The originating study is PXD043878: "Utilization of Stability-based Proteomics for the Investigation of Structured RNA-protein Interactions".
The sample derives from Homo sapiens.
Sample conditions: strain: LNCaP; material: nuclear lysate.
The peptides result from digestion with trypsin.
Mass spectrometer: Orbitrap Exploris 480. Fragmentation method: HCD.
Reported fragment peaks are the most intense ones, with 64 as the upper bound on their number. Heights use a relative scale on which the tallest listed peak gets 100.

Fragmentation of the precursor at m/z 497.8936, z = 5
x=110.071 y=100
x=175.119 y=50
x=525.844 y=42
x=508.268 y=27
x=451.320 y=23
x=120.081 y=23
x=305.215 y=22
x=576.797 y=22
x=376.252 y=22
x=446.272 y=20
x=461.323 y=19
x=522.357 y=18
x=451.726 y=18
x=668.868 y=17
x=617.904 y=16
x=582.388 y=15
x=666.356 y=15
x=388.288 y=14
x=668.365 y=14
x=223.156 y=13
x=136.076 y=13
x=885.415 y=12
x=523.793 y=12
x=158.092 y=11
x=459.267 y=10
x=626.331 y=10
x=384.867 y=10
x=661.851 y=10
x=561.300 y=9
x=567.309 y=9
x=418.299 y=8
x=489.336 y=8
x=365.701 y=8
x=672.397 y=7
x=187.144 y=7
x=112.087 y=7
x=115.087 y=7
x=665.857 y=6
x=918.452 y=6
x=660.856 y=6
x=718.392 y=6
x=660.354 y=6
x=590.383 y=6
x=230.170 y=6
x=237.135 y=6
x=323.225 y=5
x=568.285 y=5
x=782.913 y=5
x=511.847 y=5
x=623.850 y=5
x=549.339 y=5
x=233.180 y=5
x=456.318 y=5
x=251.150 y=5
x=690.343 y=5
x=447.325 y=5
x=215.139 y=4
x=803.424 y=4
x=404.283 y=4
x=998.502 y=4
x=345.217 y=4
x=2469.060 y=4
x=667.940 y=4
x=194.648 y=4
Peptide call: [TMTpro]-ALK[TMTpro]EIAVHIGDRDNAVR - 99%
PTMs: a TMTpro tag on the N-terminus and a TMTpro tag on K3
Elemental formula: C96[13C]14H187N29[15N]4O31
Calculated mass: 2484.4422 Da
Mass error: -4.2 ppm
Protein match: Cytoskeleton-associated protein 5 (CKAP5, Q14008)
Taxon: Homo sapiens
Residues whose order the peaks leave open: G10-D11, R12-D13, N14-V16
What each peak is:
x=110.071 y=100 = imm H
x=175.119 y=50 = y1
x=525.844 y=42 = b4^2
x=508.268 y=27 = y9^2
x=451.320 y=23 = unknown
x=120.081 y=23 = unknown
x=305.215 y=22 = intact tag
x=576.797 y=22 = y10^2
x=376.252 y=22 = b1
x=446.272 y=20 = unknown
x=461.323 y=19 = b3^2
x=522.357 y=18 = unknown
x=451.726 y=18 = y8^2
x=668.868 y=17 = unknown
x=617.904 y=16 = b6^2
x=582.388 y=15 = b5^2
x=666.356 y=15 = unknown
x=388.288 y=14 = unknown
x=668.365 y=14 = unknown
x=223.156 y=13 = int. HI-CO
x=136.076 y=13 = unknown
x=885.415 y=12 = y8-NH3
x=523.793 y=12 = unknown
x=158.092 y=11 = y1-NH3
x=459.267 y=10 = y4
x=626.331 y=10 = y11^2
x=384.867 y=10 = y10^3
x=661.851 y=10 = y12^2
x=561.300 y=9 = unknown
x=567.309 y=9 = unknown
x=418.299 y=8 = unknown
x=489.336 y=8 = b2
x=365.701 y=8 = y6^2
x=672.397 y=7 = unknown
x=187.144 y=7 = unknown
x=112.087 y=7 = imm R-NH3
x=115.087 y=7 = unknown
x=665.857 y=6 = unknown
x=918.452 y=6 = unknown
x=660.856 y=6 = unknown
x=718.392 y=6 = y13^2
x=660.354 y=6 = unknown
x=590.383 y=6 = unknown
x=230.170 y=6 = unknown
x=237.135 y=6 = int. VH
x=323.225 y=5 = unknown
x=568.285 y=5 = y10-NH3^2
x=782.913 y=5 = y14^2
x=511.847 y=5 = unknown
x=623.850 y=5 = unknown
x=549.339 y=5 = unknown
x=233.180 y=5 = unknown
x=456.318 y=5 = unknown
x=251.150 y=5 = int. HI
x=690.343 y=5 = unknown
x=447.325 y=5 = unknown
x=215.139 y=4 = unknown
x=803.424 y=4 = unknown
x=404.283 y=4 = unknown
x=998.502 y=4 = y9-NH3
x=345.217 y=4 = unknown
x=2469.060 y=4 = unknown
x=667.940 y=4 = unknown
x=194.648 y=4 = unknown